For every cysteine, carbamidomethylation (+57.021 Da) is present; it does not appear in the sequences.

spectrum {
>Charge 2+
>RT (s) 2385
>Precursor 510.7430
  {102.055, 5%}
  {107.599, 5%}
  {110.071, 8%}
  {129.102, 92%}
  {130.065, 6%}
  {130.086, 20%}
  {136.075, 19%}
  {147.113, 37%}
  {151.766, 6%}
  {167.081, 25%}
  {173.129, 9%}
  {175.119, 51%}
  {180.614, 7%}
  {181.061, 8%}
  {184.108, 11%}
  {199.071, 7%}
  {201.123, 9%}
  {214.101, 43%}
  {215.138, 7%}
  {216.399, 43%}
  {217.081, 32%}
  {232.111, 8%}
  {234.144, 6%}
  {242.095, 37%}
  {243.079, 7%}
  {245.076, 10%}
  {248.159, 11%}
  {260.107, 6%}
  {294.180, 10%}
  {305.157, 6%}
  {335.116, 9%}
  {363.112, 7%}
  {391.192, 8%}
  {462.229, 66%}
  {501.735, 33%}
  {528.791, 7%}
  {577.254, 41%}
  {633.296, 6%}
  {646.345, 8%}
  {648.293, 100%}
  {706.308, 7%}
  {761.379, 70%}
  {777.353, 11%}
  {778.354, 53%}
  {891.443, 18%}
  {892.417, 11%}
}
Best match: QMIADASER (very strong, 99%)
Modified residues: none | Chemical formula: C40H69N13O16S | Calculated mass: 1019.4706 Da | Precursor mass error: +0.8 ppm | Bond coverage: 7 of 8 | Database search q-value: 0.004 | Precursor neutral mass: 1019.471 Da | Order taken from the database: S7-E8
Peak labels:
- imm E, 102.055
- y1, 175.119
- internal SE-18, 199.071
- internal SE, 217.081
- a2, 232.111
- b2-18, 242.095
- b2-17, 243.079
- b2, 260.107
- y3, 391.192
- y4, 462.229
- precursor-18^2, 501.735
- y5, 577.254
- y6, 648.293
- y7, 761.379
- y8, 892.417

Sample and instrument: Sample details: organism: microbial mat metagenome (Epsilon- and Gammaproteobacteria); material: filamentous microbial biofilm; setting: shallow-water marine gas vent, about 3 m depth; extract: total protein, Laemmli buffer and urea, in-gel trypsin digest; method: label-free nanoLC-MS/MS, C18, Q Exactive HF, data-dependent acquisition. Digestion enzyme: trypsin.